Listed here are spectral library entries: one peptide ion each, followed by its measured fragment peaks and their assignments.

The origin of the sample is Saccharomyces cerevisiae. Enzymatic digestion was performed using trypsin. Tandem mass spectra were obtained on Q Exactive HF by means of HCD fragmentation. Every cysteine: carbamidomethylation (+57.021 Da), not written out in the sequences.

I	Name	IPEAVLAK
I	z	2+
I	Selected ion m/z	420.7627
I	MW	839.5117
#m/z | Intensity | annotation
110.072 | 0.045 | 
112.112 | 0.035 | 
116.071 | 0.035 | 
120.081 | 0.104 | 
129.102 | 0.185 | y1-H2O
130.086 | 0.126 | y1-NH3
131.081 | 0.071 | 
136.076 | 0.052 | 
141.102 | 0.086 | 
143.118 | 0.062 | 
147.113 | 0.202 | y1
157.133 | 0.486 | LA-CO internal
158.092 | 0.046 | 
167.093 | 0.063 | 
169.097 | 0.092 | 
173.092 | 0.099 | 
175.119 | 0.029 | 
183.149 | 0.162 | a2
185.128 | 0.050 | LA internal
187.144 | 0.087 | 
199.108 | 0.121 | PE-CO internal
211.144 | 0.072 | b2
218.150 | 0.090 | y2
221.128 | 0.030 | 
227.102 | 0.155 | PE internal
233.128 | 0.045 | 
258.145 | 0.041 | 
260.140 | 0.029 | 
263.139 | 0.193 | 
276.155 | 0.048 | 
278.149 | 0.340 | 
284.196 | 0.034 | AVL internal
298.139 | 0.160 | PEA internal
300.156 | 0.042 | EAV internal
306.144 | 0.040 | 
327.694 | 0.029 | 
328.196 | 0.109 | 
331.234 | 0.115 | y3
334.196 | 0.030 | 
340.187 | 0.069 | b3
364.221 | 1.000 | y7++
369.214 | 0.071 | 
397.208 | 0.171 | PEAV internal
411.226 | 0.034 | b4
430.300 | 0.050 | y4
451.541 | 0.031 | 
468.247 | 0.033 | 
482.302 | 0.066 | 
486.292 | 0.200 | 
487.295 | 0.266 | 
501.340 | 0.276 | y5
510.291 | 0.112 | b5
553.333 | 0.037 | 
557.327 | 0.033 | 
558.331 | 0.058 | 
581.327 | 0.066 | PEAVLA internal
614.616 | 0.033 | 
630.382 | 0.366 | y6
631.282 | 0.058 | 
631.397 | 0.052 | 
645.412 | 0.048 | 
654.382 | 0.084 | 
655.385 | 0.279 | 
727.436 | 0.434 | y7
Confidence: 99%